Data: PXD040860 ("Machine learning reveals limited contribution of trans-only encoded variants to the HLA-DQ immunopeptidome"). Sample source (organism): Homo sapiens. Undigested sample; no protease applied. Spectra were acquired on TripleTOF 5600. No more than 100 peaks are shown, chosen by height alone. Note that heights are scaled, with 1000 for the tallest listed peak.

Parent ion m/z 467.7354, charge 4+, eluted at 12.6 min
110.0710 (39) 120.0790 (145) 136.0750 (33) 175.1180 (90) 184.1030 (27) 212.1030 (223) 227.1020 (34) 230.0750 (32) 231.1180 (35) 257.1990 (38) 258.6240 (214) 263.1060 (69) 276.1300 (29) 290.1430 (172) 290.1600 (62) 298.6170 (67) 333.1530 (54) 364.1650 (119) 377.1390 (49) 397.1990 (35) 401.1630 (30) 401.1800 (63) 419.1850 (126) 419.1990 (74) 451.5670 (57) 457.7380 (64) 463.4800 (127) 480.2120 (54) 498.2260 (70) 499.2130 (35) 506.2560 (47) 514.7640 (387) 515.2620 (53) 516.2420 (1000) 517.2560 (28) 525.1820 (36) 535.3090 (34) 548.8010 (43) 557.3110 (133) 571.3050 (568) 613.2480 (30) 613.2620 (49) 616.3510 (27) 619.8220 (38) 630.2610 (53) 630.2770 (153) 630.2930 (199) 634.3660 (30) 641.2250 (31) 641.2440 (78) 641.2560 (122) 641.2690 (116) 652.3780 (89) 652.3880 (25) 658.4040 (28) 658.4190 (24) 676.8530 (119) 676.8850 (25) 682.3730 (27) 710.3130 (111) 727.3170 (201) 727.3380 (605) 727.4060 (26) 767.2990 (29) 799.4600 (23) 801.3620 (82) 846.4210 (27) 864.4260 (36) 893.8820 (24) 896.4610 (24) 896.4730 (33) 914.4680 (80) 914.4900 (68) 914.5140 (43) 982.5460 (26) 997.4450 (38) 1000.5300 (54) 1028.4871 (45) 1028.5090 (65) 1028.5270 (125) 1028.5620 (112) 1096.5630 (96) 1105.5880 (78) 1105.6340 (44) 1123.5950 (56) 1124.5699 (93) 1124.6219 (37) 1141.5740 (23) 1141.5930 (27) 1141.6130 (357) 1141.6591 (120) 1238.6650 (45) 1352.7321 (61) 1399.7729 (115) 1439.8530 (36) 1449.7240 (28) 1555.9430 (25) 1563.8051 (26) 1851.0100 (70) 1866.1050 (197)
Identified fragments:
| m/z | ion |
|---|---|
| 110.0710 | immonium H |
| 120.0790 | immonium F |
| 175.1180 | y1 |
| 184.1030 | PN-CO internal |
| 212.1030 | PN internal |
| 227.1020 | PE internal |
| 230.0750 | DN internal |
| 258.6240 | y4++ |
| 263.1060 | FD internal |
| 290.1430 | y2 |
| 364.1650 | y6++ |
| 377.1390 | FDN internal |
| 401.1800 | y3-H2O |
| 419.1850 | y3 |
| 451.5670 | b12+++ |
| 457.7380 | b8++ |
| 463.4800 | parent-NH3++++ |
| 498.2260 | y4-H2O |
| 499.2130 | y4-NH3 |
| 506.2560 | b9-NH3++ |
| 514.7640 | b9++ |
| 515.2620 | b9++ isotope |
| 516.2420 | y4 |
| 535.3090 | b5-H2O |
| 571.3050 | b10++ |
| 613.2620 | y5-NH3 |
| 619.8220 | b11++ |
| 630.2770 | y5 |
| 634.3660 | b6-H2O |
| 652.3780 | b6 |
| 676.8530 | b12++ |
| 710.3130 | y6-NH3 |
| 727.3380 | y6 |
| 799.4600 | b7 |
| 896.4610 | b8-H2O |
| 914.4680 | b8 |
| 1028.5090 | b9 |
| 1123.5950 | b10-H2O |
| 1124.5699 | b10-NH3 |
| 1141.5930 | b10 |
| 1238.6650 | b11 |
| 1352.7321 | b12 |
| 1449.7240 | b13 |
Peptide candidates:
1) VKHSTVFDNLPNPEDR (confidence 0.99)
Modifications: none
Calculated mass: 1866.9224 Da
Intensity explained: 60%
Bond coverage: 10 of 15
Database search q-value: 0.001
Protein match: Serotransferrin (TF, Q29443)
Protein positions: 228-243
Observed mass: 1866.912 Da
Residues whose order the peaks leave open: V1-V6